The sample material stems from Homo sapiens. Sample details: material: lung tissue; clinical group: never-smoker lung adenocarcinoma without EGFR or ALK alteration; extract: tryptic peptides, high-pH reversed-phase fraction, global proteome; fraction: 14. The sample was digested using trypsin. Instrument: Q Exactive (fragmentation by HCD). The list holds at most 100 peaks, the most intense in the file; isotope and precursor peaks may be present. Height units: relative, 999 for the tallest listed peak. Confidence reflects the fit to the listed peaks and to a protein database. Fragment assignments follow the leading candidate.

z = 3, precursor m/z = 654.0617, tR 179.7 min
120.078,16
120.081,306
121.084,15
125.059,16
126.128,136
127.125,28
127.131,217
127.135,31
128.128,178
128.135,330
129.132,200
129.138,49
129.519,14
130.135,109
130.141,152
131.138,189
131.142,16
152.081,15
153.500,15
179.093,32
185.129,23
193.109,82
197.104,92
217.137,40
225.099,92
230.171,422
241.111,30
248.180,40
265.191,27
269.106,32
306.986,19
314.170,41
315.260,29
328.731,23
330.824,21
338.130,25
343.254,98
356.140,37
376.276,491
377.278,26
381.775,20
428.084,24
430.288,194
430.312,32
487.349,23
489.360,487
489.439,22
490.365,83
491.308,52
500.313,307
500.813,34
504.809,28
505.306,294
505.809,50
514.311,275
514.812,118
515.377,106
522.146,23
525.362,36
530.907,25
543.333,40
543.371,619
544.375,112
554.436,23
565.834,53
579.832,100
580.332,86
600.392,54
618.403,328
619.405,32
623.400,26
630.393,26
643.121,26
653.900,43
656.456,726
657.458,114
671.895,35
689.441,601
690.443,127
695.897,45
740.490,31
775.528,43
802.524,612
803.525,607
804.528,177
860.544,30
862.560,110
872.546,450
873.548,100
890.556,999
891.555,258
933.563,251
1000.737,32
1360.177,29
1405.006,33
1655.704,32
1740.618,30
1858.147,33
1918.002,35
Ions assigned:
  890.56 b6
  656.46 b4
  543.37 b3
  802.52 y5
  803.53 y5 M+1
  689.44 y4
  376.28 y1
  489.36 y2
  872.55 b6-H2O
  230.17 intact tag
  128.14 reporter ion
  618.40 y3
  120.08 imm F
  505.31 b7-H2O++
  514.31 b7++
  891.56 b6 M+1
  933.56 y6
  127.13 reporter ion
  129.13 reporter ion
  430.29 b2
  131.14 reporter ion
  128.13 reporter ion
  804.53 y5 M+2
  130.14 reporter ion
  126.13 reporter ion
  690.44 y4 M+1
  514.81 b7++ M+1
  657.46 b4 M+1
  544.38 b3 M+1
  862.56 a6
  130.14 reporter ion
  515.38 a3
  873.55 b6-H2O M+1
  579.83 b8++
  343.25 b1
  197.10 int SH-CO
  225.10 int SH
  580.33 b8++ M+1
  490.37 y2 M+1
  600.39 y3-H2O
  505.81 b7-H2O++ M+1
  129.14 reporter ion
  314.17 int LAE
  356.14 int SHM
  525.36 b3-H2O
  671.90 b10++
  269.11 int HM
  619.41 y3 M+1
  127.14 reporter ion
  241.11 int HM-CO
  315.26 a1
  127.13 reporter ion
  377.28 y1 M+1
  338.13 int SHM-H2O
  185.13 int LA
  131.14 reporter ion
  121.08 imm F M+1
Proposed sequence: [+229.1629]-LSLIFSHMLAEIK[+229.1629]
P(correct): 80%
Other possibilities: [+229.1629]-LSLIFSHMLAELK[+229.1629] [20%]
Mass alone cannot separate the I and L versions.